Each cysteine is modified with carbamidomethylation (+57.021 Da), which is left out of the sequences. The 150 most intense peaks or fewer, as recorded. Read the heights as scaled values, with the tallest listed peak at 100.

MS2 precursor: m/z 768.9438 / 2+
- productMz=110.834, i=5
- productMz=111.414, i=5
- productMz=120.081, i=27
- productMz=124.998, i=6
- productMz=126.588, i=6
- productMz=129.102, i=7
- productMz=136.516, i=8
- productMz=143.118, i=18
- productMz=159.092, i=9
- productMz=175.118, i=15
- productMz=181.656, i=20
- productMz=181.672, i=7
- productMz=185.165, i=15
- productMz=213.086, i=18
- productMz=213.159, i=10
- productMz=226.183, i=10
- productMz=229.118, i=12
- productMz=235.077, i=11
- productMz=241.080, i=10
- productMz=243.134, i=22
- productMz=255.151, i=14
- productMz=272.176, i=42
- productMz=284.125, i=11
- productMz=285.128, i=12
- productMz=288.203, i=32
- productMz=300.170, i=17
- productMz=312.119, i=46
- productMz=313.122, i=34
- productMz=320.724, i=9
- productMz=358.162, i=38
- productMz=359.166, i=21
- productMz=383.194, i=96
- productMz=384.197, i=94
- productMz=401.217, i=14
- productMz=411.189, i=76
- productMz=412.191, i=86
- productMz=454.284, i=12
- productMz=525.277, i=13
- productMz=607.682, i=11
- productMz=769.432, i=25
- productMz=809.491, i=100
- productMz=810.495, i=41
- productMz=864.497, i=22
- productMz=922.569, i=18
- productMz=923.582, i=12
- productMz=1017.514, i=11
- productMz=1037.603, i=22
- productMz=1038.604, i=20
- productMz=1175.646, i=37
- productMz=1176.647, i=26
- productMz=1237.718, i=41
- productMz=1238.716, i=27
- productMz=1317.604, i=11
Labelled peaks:
- y_1 +R, 175.12
- y_2 +L, 288.20
- y_7, 809.49
- y_8 +L, 922.57
- y_9 +D, 1037.60
- y_11 +TV, 1237.72
- b_2 +WL, 300.17
- b_3 +T, 401.22
- a_2, 272.18
- immonium W, 159.09
- y_7 M+1, 810.50
- y_9 M+1, 1038.60
- y_11 M+1, 1238.72
Candidates, best first:
1) WLTVDLPPIVDLR: 0.99
Modified residues: none
Error: +1.2 ppm
Bonds covered: 7 of 12
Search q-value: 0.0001
Neutral mass: 1535.873 Da
Order taken from the database: W1-L2, P7-D11

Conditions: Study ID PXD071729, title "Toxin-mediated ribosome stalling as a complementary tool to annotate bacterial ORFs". Sampled organism(s): Mycobacterium tuberculosis H37Rv. Protease: trypsin. Source instrument: Orbitrap Eclipse.